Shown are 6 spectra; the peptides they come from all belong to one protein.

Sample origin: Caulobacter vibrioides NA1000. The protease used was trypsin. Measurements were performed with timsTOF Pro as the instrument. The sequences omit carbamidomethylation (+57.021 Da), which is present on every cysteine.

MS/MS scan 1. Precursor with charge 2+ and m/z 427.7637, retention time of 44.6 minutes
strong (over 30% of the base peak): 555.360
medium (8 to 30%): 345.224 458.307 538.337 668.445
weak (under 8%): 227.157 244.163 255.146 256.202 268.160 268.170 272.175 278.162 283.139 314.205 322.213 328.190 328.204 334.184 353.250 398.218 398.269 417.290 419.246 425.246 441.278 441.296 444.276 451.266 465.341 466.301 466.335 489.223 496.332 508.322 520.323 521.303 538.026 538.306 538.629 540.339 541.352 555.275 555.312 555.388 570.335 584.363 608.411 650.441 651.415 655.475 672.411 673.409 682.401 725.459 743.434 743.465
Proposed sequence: WLPLGLR
Confidence in the match: almost certain, 98%
Ion assignments:
- a2, 272.175
- y3-NH3, 328.204
- y3, 345.224
- precursor-NH3++, 419.246
- y4-NH3, 441.278
- y4, 458.307
- y5-NH3, 538.337
- y5, 555.360
- y6-NH3, 651.415
- y6, 668.445

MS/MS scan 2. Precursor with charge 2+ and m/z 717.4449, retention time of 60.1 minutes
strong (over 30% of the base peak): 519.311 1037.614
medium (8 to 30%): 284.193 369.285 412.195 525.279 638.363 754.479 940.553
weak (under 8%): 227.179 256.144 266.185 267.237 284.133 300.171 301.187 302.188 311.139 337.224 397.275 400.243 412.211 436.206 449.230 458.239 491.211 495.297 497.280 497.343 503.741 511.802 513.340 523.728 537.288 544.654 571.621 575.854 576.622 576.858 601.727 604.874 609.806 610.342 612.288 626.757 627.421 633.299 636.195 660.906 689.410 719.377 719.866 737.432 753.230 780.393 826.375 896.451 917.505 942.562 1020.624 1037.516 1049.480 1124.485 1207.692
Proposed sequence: LIGLPWQLIVGPK
Confidence in the match: almost certain, 99%
Ion assignments:
- b2, 227.179
- b3-H2O, 266.185
- b3, 284.193
- y3, 301.187
- a4, 369.285
- b4, 397.275
- int(PWQ), 412.195
- y5, 513.340
- y9++, 519.311
- int(LPWQ), 525.279
- y10++, 575.854
- int(PWQLI), 638.363
- y12++, 660.906
- int(PWQLIV), 737.432
- y7, 754.479
- y8, 940.553
- y9, 1037.614

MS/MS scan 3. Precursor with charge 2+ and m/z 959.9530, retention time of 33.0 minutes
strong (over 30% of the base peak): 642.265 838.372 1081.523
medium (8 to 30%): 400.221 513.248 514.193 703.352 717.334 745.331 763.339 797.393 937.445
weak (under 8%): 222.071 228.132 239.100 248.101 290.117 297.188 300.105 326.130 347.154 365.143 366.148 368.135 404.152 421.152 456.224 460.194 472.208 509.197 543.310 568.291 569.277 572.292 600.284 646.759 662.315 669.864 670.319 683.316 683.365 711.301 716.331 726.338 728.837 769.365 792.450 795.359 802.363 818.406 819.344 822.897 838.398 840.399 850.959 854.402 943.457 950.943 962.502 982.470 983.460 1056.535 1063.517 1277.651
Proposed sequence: ATVQGPDGQQVPVQMGSYG
Confidence in the match: almost certain, 99%
Ion assignments:
- int(VQ), 228.132
- y2, 239.100
- y3, 326.130
- y4-H2O, 365.143
- b4, 400.221
- int(PVQM), 456.224
- int(PVQMG), 513.248
- y5, 514.193
- int(PVQMGS), 600.284
- y6, 642.265
- b8, 726.338
- y8, 838.372
- b9, 854.402
- y9, 937.445
- precursor-H2O++, 950.943
- b10, 982.470
- b11-H2O, 1063.517
- b11, 1081.523
- b13, 1277.651

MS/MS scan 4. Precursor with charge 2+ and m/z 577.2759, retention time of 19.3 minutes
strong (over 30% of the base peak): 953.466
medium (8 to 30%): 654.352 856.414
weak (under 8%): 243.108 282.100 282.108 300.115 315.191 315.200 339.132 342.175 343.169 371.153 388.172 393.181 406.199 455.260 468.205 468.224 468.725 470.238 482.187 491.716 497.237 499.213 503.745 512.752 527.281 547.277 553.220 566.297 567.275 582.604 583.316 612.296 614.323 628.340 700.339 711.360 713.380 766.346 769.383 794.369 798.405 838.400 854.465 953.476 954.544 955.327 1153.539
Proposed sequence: EAPSDAQIVSH
Confidence in the match: almost certain, 99%
Ion assignments:
- y2, 243.108
- y3, 342.175
- int(APSD), 371.153
- y4, 455.260
- y9-NH3++, 468.725
- b5-H2O, 482.187
- int(PSDAQ), 499.213
- y10-H2O++, 503.745
- y10++, 512.752
- b6-H2O, 553.220
- y5-NH3, 566.297
- y5, 583.316
- int(PSDAQI), 612.296
- y6, 654.352
- y7, 769.383
- b8-H2O, 794.369
- y8-H2O, 838.400
- y8, 856.414
- y9, 953.466
- precursor, 1153.539

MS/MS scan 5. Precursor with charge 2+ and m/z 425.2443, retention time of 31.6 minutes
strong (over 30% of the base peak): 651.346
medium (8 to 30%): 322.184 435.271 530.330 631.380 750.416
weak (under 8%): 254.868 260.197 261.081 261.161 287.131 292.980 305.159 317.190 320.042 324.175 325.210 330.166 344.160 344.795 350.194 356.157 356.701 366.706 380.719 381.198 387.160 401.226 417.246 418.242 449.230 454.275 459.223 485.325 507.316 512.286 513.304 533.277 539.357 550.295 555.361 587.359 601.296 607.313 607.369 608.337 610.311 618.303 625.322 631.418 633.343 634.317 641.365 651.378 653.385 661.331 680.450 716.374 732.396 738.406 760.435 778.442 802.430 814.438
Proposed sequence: VVTDIFR
Confidence in the match: almost certain, 99%
Ion assignments:
- int(IF), 261.161
- y2-NH3, 305.159
- y2, 322.184
- int(TDI), 330.166
- y6-H2O++, 366.706
- y3-NH3, 418.242
- y3, 435.271
- y4-NH3, 533.277
- y4, 550.295
- y5-H2O, 633.343
- y5-NH3, 634.317
- y5, 651.346
- y6-H2O, 732.396
- y6, 750.416

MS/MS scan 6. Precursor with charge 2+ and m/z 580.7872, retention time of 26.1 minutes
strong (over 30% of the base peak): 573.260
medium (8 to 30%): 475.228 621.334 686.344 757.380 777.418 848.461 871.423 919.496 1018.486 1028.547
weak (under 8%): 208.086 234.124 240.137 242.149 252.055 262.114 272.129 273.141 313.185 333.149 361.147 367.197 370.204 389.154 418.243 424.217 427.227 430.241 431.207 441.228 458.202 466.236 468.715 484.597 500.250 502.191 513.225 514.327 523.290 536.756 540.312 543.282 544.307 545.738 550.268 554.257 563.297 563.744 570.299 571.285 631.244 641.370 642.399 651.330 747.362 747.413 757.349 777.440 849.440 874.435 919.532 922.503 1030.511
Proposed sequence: AAFNALPEGDR
Confidence in the match: almost certain, 99%
Ion assignments:
- b5-NH3, 458.202
- b5, 475.228
- y10-NH3++, 536.756
- b6-H2O, 570.299
- b6-NH3, 571.285
- y5, 573.260
- y6, 686.344
- y7, 757.380
- b9, 871.423
- y9, 1018.486

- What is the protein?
  Proline--tRNA ligase (proS, B8GWT1).

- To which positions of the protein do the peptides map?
  EAPSDAQIVSH (13-23), WLPLGLR (42-48), VVTDIFR (113-119), AAFNALPEGDR (265-275), ATVQGPDGQQVPVQMGSYG (299-317), LIGLPWQLIVGPK (396-408).

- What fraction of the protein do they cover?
  Sequence coverage: 68/443 residues, 15%.